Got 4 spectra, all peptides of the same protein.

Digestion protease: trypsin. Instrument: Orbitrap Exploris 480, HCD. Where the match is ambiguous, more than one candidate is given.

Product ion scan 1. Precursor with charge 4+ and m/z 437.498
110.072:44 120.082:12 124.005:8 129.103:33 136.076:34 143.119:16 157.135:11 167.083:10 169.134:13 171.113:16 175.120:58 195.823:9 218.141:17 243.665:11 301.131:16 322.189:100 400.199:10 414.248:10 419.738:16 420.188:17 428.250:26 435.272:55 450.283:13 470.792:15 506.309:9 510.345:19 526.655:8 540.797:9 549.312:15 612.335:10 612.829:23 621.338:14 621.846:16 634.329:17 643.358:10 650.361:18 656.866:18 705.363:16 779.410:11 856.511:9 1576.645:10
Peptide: KKYNLAHIESGAIFR
Confidence: confident, 99%
Ions assigned:
110.072 44 imm(H)
120.082 12 imm(F)
124.005 8 ?
129.103 33 b2(2+)
136.076 34 imm(Y)
143.119 16 ?
157.135 11 ?
167.083 10 ?
169.134 13 ?
171.113 16 ?
175.120 58 y1
195.823 9 ?
218.141 17 y3(2+)
243.665 11 ?
301.131 16 ?
322.189 100 y2
400.199 10 ?
414.248 10 ?
419.738 16 b7-NH3(2+)
420.188 17 ?
428.250 26 b7(2+)
435.272 55 y3
450.283 13 ?
470.792 15 ?
506.309 9 y4
510.345 19 ?
526.655 8 ?
540.797 9 b9-NH3(2+)
549.312 15 b9(2+)
612.335 10 b11-H2O(2+)
612.829 23 b11-NH3(2+)
621.338 14 b11(2+)
621.846 16 ?
634.329 17 ?
643.358 10 ?
650.361 18 y6
656.866 18 b12(2+)
705.363 16 ?
779.410 11 y7
856.511 9 ?
1576.645 10 ?

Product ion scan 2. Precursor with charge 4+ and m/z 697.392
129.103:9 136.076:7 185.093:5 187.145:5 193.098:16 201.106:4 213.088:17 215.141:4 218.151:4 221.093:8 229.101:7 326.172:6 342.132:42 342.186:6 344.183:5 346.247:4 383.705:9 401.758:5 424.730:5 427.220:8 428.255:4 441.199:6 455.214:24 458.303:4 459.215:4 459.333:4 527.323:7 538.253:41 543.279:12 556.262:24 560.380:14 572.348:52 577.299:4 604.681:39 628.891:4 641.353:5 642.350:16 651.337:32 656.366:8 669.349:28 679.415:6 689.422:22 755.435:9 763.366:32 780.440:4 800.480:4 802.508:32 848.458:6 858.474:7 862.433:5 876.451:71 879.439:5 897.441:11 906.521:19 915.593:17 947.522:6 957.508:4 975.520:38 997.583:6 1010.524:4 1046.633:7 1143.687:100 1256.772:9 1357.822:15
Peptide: GYIDKGELVPDEITIPMILETLKAK
Confidence: confident, 99%
Ions assigned:
129.103 9 y1-H2O
136.076 7 imm(Y)
185.093 5 internal-PD-CO
187.145 5 internal-IT-CO
193.098 16 a2
201.106 4 internal-PM-CO
213.088 17 internal-PD
215.141 4 internal-IT
218.151 4 y2
221.093 8 b2
229.101 7 internal-PM
326.172 6 internal-EIT-H2O
342.132 42 internal-PDE
342.186 6 internal-IPM
344.183 5 internal-EIT
346.247 4 y3
383.705 9 ?
401.758 5 y7(2+)
424.730 5 ?
427.220 8 ?
428.255 4 internal-KGEL
441.199 6 internal-VPDE
455.214 24 internal-PDEI
458.303 4 y8(2+)
459.215 4 ?
459.333 4 y4
527.323 7 ?
538.253 41 ?
543.279 12 ?
556.262 24 internal-PDEIT
560.380 14 y5
572.348 52 y10(2+)
577.299 4 b5
604.681 39 y16(3+)
628.891 4 y11(2+)
641.353 5 ?
642.350 16 ?
651.337 32 ?
656.366 8 ?
669.349 28 internal-PDEITI
679.415 6 y12(2+)
689.422 22 y6
755.435 9 ?
763.366 32 b7
780.440 4 ?
800.480 4 y14(2+)
802.508 32 y7
848.458 6 a8
858.474 7 ?
862.433 5 ?
876.451 71 b8
879.439 5 ?
897.441 11 ?
906.521 19 y16(2+)
915.593 17 y8
947.522 6 a9
957.508 4 b9-H2O
975.520 38 b9
997.583 6 ?
1010.524 4 ?
1046.633 7 y9
1143.687 100 y10
1256.772 9 y11
1357.822 15 y12

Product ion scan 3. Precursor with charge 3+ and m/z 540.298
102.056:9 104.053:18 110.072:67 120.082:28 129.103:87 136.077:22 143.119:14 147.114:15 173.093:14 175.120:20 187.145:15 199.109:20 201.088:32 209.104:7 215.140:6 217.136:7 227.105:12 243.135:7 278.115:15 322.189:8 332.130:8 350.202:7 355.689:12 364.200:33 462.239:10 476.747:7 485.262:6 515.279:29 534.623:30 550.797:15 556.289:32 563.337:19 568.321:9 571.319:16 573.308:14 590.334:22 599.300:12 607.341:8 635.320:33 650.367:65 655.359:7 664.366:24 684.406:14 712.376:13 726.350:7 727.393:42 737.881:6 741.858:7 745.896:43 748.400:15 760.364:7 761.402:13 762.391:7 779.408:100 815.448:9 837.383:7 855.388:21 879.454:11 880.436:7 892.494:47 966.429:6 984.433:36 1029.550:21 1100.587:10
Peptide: KYNLAHIESGAIFR
Confidence: confident, 99%
Ions assigned:
102.056 9 imm(E)
104.053 18 ?
110.072 67 imm(H)
120.082 28 imm(F)
129.103 87 ?
136.077 22 imm(Y)
143.119 14 ?
147.114 15 ?
173.093 14 ?
175.120 20 y1
187.145 15 ?
199.109 20 ?
201.088 32 ?
209.104 7 internal-AH
215.140 6 internal-IE-CO
217.136 7 ?
227.105 12 ?
243.135 7 internal-IE
278.115 15 internal-YN
322.189 8 y2
332.130 8 ?
350.202 7 ?
355.689 12 b6-NH3(2+)
364.200 33 b6(2+)
462.239 10 internal-YNLA
476.747 7 b8-NH3(2+)
485.262 6 b8(2+)
515.279 29 y9(2+)
534.623 30 precursor-NH3(3+)
550.797 15 y10(2+)
556.289 32 ?
563.337 19 y5
568.321 9 ?
571.319 16 ?
573.308 14 b5-NH3
590.334 22 b5
599.300 12 ?
607.341 8 y11(2+)
635.320 33 ?
650.367 65 y6
655.359 7 y12-H2O(2+)
664.366 24 y12(2+)
684.406 14 ?
712.376 13 ?
726.350 7 ?
727.393 42 b6
737.881 6 ?
741.858 7 ?
745.896 43 y13(2+)
748.400 15 ?
760.364 7 ?
761.402 13 y7-H2O
762.391 7 y7-NH3
779.408 100 y7
815.448 9 ?
837.383 7 ?
855.388 21 ?
879.454 11 ?
880.436 7 ?
892.494 47 y8
966.429 6 ?
984.433 36 ?
1029.550 21 y9
1100.587 10 y10

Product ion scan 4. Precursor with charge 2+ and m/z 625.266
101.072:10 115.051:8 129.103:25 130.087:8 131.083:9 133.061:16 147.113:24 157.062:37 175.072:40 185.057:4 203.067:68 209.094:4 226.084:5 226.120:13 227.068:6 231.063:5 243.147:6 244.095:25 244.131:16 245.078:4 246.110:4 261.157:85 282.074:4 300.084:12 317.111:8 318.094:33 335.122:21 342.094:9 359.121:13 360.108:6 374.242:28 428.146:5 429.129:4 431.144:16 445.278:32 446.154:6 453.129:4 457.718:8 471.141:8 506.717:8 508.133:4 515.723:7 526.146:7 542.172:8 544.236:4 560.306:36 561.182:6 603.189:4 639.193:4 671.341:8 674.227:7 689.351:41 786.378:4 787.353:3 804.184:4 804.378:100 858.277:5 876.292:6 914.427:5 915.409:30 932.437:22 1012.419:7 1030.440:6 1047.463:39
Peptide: SDDQDEDAINK
Confidence: confident, 99%
Ions assigned:
101.072 10 imm(Q)
115.051 8 ?
129.103 25 y1-H2O
130.087 8 y1-NH3
131.083 9 ?
133.061 16 ?
147.113 24 y1
157.062 37 ?
175.072 40 a2
185.057 4 b2-H2O
203.067 68 b2
209.094 4 ?
226.084 5 ?
226.120 13 ?
227.068 6 internal-DE-H2O
231.063 5 internal-DD
243.147 6 y2-H2O
244.095 25 internal-DQ
244.131 16 y2-NH3
245.078 4 internal-DE
246.110 4 ?
261.157 85 y2
282.074 4 ?
300.084 12 b3-H2O
317.111 8 ?
318.094 33 b3
335.122 21 ?
342.094 9 internal-DED-H2O
359.121 13 internal-DDQ
360.108 6 internal-DED
374.242 28 y3
428.146 5 b4-H2O
429.129 4 b4-NH3
431.144 16 internal-DEDA
445.278 32 y4
446.154 6 b4
453.129 4 ?
457.718 8 y8-H2O(2+)
471.141 8 ?
506.717 8 ?
508.133 4 ?
515.723 7 y9-NH3(2+)
526.146 7 ?
542.172 8 ?
544.236 4 ?
560.306 36 y5
561.182 6 b5
603.189 4 ?
639.193 4 ?
671.341 8 y6-H2O
674.227 7 ?
689.351 41 y6
786.378 4 ?
787.353 3 y7-NH3
804.184 4 ?
804.378 100 y7
858.277 5 b8-H2O
876.292 6 b8
914.427 5 y8-H2O
915.409 30 y8-NH3
932.437 22 y8
1012.419 7 ?
1030.440 6 y9-NH3
1047.463 39 y9

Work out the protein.
Adenylate kinase (adk, A0A4P6I2T3, Solidesulfovibrio carbinolicus).

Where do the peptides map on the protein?
KKYNLAHIESGAIFR (22-36), KYNLAHIESGAIFR (23-36), GYIDKGELVPDEITIPMILETLKAK (51-75), SDDQDEDAINK (162-172).

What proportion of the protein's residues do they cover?
51 of the 223 residues, or 23%.